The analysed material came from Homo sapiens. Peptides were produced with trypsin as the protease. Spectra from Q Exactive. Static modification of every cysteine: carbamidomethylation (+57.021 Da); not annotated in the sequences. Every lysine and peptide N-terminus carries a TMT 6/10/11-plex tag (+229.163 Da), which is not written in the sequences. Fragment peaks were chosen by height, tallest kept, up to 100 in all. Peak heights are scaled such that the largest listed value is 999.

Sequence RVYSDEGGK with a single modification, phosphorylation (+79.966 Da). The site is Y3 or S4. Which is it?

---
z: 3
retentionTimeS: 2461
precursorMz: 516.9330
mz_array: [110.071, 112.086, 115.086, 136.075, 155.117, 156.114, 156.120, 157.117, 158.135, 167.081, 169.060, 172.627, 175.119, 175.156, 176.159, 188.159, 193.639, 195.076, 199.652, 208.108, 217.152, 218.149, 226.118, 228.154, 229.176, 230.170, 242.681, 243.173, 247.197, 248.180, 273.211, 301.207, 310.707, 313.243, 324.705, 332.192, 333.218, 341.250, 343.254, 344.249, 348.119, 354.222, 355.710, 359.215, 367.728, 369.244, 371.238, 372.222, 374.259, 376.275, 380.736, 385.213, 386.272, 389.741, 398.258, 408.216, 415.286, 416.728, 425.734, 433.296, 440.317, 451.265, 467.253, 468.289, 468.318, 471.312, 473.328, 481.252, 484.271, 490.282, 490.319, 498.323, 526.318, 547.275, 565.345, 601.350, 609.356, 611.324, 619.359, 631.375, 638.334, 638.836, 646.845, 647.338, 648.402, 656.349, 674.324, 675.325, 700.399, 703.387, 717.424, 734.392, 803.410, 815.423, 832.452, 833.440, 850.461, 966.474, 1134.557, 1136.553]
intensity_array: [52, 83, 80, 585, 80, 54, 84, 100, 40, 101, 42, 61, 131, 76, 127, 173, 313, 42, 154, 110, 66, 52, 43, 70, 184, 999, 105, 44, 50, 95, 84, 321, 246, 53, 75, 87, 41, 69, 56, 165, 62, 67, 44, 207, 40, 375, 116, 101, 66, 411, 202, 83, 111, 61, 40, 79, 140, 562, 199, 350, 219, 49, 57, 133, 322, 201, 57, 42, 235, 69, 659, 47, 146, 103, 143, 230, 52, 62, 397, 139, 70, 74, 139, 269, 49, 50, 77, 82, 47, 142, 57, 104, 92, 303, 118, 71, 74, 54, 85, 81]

For b3^2 at 324.705 and b3 at 648.402, S4 gives a match and placement on Y3 gives none. It is on S4, making the peptide RVYS[Phospho]DEGGK.

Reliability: very strong
Fragment ions: 112.086 is immonium R-17, 136.075 is immonium Y, 193.639 is b1^2, 217.152 is y2^2, 230.170 is tag ion, 243.173 is b2^2, 324.705 is b3^2, 359.215 is b4-98^2, 376.275 is y1, 386.272 is b1, 415.286 is y2-18, 416.728 is b5-98^2, 433.296 is y2, 481.252 is b6-98^2, 484.271 is parent-98^3, 490.319 is y3, 601.350 is y4-18, 619.359 is y4, 631.375 is b3-17, 648.402 is b3, 717.424 is b4-98, 734.392 is y5, 803.410 is y6-98, 832.452 is b5-98, 966.474 is y7-98